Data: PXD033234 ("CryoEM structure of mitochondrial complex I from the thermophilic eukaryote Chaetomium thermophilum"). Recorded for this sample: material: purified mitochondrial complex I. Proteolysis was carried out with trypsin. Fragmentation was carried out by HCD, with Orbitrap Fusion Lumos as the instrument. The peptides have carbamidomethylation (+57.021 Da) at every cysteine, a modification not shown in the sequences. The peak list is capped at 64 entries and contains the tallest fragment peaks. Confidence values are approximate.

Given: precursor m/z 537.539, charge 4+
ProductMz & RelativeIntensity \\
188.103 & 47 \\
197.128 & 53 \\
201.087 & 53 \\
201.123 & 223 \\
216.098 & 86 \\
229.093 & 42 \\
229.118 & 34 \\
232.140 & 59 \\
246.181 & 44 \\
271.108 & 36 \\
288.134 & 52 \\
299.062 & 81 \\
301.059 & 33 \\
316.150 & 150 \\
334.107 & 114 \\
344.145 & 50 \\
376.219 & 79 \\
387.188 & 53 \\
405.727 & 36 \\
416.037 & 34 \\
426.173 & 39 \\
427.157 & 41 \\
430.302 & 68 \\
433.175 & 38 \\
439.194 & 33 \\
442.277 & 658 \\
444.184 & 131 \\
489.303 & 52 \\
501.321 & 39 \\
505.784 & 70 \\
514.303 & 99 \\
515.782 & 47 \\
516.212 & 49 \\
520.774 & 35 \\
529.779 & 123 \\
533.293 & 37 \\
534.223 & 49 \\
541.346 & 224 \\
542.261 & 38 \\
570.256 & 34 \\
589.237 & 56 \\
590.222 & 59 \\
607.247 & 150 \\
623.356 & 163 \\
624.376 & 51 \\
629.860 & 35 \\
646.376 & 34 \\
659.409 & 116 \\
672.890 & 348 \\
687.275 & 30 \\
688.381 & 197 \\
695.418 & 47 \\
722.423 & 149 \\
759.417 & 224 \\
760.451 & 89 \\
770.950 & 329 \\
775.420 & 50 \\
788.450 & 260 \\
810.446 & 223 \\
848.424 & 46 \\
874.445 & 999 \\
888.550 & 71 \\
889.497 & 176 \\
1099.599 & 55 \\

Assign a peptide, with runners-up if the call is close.
1. NTNNYPVVDELKSKDLAVK, probability 0.99

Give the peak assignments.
{"246.18": "y2", "430.30": "y4", "760.45": "y7", "888.55": "y8", "501.32": "y9^2", "623.36": "y11^2", "672.89": "y12^2", "722.42": "y13^2", "770.95": "y14^2", "514.30": "y14^3", "216.10": "b2", "444.18": "b4", "607.25": "b5", "426.17": "b4-18", "427.16": "b4-17", "589.24": "b5-18", "590.22": "b5-17", "687.28": "b6-17", "188.10": "a2", "344.15": "int. VDE"}
Probably mixed in: SIDAM[+15.9949]VPIGR (2+, m/z 537.78): b2 201.12, y2 232.14, b3 316.15, b4 387.19, y4 442.28, b5 534.22, y5 541.35, y6 688.38, y7 759.42, y8 874.45